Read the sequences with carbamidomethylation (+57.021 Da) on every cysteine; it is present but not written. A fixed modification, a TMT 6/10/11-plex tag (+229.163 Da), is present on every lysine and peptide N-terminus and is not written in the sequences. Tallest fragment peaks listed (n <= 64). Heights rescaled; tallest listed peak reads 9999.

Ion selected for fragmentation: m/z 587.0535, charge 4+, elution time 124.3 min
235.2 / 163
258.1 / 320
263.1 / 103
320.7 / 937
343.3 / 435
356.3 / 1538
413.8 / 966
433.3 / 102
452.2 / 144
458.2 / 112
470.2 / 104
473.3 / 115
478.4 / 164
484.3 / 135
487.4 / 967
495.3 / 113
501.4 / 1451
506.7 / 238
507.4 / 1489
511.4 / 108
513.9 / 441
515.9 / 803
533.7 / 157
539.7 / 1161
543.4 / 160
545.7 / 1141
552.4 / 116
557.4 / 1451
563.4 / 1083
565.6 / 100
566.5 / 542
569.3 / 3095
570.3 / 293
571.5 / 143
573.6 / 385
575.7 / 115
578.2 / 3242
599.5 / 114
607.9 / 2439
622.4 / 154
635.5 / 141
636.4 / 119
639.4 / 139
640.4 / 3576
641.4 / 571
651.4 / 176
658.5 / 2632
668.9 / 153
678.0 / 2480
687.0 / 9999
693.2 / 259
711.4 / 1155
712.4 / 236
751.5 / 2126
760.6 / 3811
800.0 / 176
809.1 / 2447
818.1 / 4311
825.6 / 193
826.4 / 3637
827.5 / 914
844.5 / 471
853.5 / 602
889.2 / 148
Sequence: LPEAADFGTTSSLHFVHMR (prob. 99%)
Elemental formula: C102[13C]4H162N27[15N]O30S
Calculated monoisotopic mass: 2344.1837 Da
Error: +0.5 ppm
Share of listed intensity explained: 79%
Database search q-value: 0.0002
Source protein: G-rich sequence factor 1 (GRSF1, Q12849)
Protein positions: 388-406
Order not fixed by the main ion series: P2-E3, D6-F7, T10-S11, S12-R19
Fragment assignments: 513.9: y8++ | 658.5: y11++ | 687.0: y12++ | 818.1: y14++ | 545.7: y14+++ | 853.5: y15++ | 343.3: b1+ | 569.3: b3+ | 640.4: b4+ | 320.7: b4++ | 711.4: b5+ | 356.3: b5++ | 487.4: b7++ | 515.9: b8++ | 566.5: b9++ | 678.0: y12-H2O++ | 809.1: y14-H2O++ | 844.5: y15-H2O++ | 413.8: y6++ or b6++ | 557.4: y9++ or b9-H2O++ | 607.9: y10++ or b10-H2O++ | 751.5: b13-H2O++ or y13-H2O++ | 760.6: y13++ or b13++ | 826.4: y6+ or b6+ | 570.3: b3+ 13C | 641.4: b4+ 13C | 712.4: b5+ 13C

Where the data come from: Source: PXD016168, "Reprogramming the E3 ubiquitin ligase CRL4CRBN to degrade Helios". Organism of origin: Homo sapiens. Recorded for this sample: run type: fraction series; strain: Jurkat; material: cells; health: T-cell acute lymphoblastic leukemia cell line; time: 4 hours; tmt channels: vehicle (DMSO) x3, ALV1 1 µM, ALV2 1 µM; fraction: 5. Peptides were generated by digestion with trypsin. For these measurements the instrument was Orbitrap Fusion Lumos and fragmentation was done by CID. Expect fragment mass errors of up to 0.5 m/z.